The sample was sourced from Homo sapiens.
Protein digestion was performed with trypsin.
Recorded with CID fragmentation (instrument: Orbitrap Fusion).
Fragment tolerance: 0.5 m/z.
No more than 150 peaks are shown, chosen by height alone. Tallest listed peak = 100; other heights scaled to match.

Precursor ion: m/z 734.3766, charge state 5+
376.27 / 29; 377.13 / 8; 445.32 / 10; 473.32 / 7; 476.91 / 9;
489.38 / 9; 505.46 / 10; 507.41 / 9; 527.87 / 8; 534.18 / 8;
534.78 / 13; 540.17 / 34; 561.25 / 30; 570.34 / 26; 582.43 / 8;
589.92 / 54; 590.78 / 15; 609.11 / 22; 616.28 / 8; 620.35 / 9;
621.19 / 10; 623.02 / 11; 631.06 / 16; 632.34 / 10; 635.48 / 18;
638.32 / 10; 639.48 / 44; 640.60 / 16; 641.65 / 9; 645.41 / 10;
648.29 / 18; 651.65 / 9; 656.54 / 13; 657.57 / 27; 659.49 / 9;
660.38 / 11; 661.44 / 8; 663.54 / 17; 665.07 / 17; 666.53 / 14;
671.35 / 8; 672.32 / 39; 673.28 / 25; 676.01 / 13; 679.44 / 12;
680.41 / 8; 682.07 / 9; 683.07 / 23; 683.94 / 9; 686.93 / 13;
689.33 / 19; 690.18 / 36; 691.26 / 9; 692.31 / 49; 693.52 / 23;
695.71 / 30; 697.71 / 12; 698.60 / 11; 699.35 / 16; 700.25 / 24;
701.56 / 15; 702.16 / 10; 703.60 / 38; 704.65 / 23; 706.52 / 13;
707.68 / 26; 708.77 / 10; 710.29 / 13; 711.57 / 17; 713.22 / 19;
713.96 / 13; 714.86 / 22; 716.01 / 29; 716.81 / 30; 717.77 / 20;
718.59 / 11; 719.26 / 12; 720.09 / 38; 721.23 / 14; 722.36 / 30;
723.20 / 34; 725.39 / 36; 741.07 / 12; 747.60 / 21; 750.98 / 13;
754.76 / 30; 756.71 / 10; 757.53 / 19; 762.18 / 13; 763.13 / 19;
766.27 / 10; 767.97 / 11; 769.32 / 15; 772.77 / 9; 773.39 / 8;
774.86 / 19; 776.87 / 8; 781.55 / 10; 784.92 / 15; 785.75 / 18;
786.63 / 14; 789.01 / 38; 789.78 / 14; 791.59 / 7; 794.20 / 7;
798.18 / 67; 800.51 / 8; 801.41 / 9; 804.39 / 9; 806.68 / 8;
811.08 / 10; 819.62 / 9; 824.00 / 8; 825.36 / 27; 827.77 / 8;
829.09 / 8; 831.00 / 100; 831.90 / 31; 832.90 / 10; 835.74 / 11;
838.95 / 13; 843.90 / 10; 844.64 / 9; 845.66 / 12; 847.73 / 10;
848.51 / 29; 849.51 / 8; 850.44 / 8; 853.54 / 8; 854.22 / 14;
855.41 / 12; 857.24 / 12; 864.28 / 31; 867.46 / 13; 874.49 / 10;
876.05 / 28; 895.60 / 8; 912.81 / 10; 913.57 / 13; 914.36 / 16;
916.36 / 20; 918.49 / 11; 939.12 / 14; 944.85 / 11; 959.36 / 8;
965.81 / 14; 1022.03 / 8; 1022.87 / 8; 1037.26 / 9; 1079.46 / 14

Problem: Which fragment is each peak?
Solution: 376.27 is y1 | 377.13 is y1 isotope | 473.32 is b2 | 561.25 is y4 | 689.33 is y5 | 692.31 is y18(3+) | 754.76 is y20(3+) | 831.00 is y22(3+) | 876.05 is b15(2+) | 916.36 is b7 | 1079.46 is b8

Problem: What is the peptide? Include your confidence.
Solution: [+229.1629]-WGDAGAEYVVESTGVFTTMEK[+42.0106]AGAHLQGGAK[+229.1629] (firm)